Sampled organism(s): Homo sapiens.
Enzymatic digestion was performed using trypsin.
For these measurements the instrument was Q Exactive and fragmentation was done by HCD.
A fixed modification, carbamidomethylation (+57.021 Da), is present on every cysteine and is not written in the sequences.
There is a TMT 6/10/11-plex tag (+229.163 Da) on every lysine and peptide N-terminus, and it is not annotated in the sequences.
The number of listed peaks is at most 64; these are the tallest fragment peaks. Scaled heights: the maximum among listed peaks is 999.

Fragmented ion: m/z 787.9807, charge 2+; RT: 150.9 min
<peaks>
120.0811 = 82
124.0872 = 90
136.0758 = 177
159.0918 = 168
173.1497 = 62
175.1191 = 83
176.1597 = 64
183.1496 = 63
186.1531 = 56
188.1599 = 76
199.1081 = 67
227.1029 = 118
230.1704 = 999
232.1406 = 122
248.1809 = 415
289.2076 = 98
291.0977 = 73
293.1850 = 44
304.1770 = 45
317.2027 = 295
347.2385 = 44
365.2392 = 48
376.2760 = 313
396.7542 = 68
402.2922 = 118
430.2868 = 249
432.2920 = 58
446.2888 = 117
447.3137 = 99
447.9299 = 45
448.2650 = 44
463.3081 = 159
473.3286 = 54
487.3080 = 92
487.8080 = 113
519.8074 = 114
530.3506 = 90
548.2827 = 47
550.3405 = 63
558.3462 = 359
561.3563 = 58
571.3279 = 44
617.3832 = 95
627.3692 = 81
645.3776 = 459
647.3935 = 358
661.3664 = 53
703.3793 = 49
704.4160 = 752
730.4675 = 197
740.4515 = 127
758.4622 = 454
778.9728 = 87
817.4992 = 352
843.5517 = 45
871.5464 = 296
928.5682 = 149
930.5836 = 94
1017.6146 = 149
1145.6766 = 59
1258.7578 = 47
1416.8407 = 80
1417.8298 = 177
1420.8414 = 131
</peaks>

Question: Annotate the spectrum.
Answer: 230.1704 -> cleaved tag, 704.4160 -> y5, 645.3776 -> b4, 758.4622 -> b5, 558.3462 -> b3, 647.3935 -> y4, 817.4992 -> y6, 376.2760 -> y1, 871.5464 -> b6, 317.2027 -> b1, 430.2868 -> b2, 730.4675 -> a5, 463.3081 -> y2, 928.5682 -> b7, 1017.6146 -> y8, 740.4515 -> b5-H2O, 402.2922 -> a2, 289.2076 -> a1, 617.3832 -> a4, 930.5836 -> y7, 530.3506 -> a3, 778.9728 -> precursor-H2O(2+), 627.3692 -> b4-H2O, 550.3405 -> y3, 1145.6766 -> y9, 1258.7578 -> y10, 843.5517 -> a6

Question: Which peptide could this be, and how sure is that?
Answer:
  SLQSLLGPSSK 99%

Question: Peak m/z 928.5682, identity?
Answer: Peak at m/z 928.5682, assigned b7: the first 7 residues (SLQSLLG), charge 1+.

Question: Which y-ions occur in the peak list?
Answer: y1, y2, y3, y4, y5, y6, y7, y8, y9 and y10.

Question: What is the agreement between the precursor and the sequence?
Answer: The deviation from the calculated m/z of 787.9795 is +1.5 ppm.

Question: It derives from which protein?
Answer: Coronin-7 (CORO7, P57737), residues 462 to 472.